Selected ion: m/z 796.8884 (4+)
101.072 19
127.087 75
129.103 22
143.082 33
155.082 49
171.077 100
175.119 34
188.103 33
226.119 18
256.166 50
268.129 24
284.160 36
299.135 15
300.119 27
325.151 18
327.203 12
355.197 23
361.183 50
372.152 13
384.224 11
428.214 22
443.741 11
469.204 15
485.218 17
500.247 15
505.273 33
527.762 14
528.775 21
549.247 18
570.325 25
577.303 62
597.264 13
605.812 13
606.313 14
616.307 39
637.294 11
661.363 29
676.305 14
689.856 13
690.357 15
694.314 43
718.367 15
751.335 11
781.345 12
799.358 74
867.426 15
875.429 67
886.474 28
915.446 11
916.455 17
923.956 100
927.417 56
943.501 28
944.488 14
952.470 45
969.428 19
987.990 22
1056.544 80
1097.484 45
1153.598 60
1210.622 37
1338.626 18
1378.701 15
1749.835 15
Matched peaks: nothing assigned
Call: unknown

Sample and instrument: organism=Equus caballus. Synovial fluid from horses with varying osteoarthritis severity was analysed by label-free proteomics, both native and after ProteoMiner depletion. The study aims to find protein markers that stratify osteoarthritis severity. Recorded for this sample: material: synovial fluid; extract: native (no depletion). Proteins were subjected to digestion with trypsin. MS instrument: Q Exactive.